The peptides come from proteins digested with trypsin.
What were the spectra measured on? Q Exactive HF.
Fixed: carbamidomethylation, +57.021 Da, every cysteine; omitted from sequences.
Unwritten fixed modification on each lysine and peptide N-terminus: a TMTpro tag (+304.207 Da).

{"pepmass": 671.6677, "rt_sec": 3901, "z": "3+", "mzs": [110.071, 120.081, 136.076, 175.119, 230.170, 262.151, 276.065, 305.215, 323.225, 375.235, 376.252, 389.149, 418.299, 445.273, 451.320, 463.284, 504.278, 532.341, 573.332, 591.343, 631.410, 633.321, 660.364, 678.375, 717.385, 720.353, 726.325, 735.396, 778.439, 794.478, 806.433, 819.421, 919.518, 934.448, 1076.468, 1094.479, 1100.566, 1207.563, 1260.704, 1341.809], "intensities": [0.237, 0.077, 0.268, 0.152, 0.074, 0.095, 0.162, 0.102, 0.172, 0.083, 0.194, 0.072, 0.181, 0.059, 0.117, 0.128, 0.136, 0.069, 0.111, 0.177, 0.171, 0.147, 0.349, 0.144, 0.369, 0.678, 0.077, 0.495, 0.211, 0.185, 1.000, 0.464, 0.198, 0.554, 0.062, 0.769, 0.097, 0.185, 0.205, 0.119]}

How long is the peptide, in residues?
Residues: 16.

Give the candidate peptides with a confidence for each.
ASQSGALCDVSEELSR - 99%

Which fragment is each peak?
  175.119 y(1)
  262.151 y(2)
  276.065 internal-CD
  305.215 intact tag
  375.235 y(3)
  376.252 b(1)
  389.149 internal-LCD
  445.273 b(2)-H2O
  463.284 b(2)
  504.278 y(4)
  573.332 b(3)-H2O
  591.343 b(3)
  633.321 y(5)
  660.364 b(4)-H2O
  678.375 b(4)
  717.385 b(5)-H2O
  720.353 y(6)
  735.396 b(5)
  778.439 a(6)
  806.433 b(6)
  819.421 y(7)
  919.518 b(7)
  934.448 y(8)
  1076.468 y(9)-H2O
  1094.479 y(9)
  1207.563 y(10)

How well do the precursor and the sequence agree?
From the calculated m/z, 671.6675, an error of +0.4 ppm follows.

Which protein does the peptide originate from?
Taxilin alpha (Txlna, B2GV14), residues 61 to 76; the same sequence is also encoded elsewhere (other genes: 1).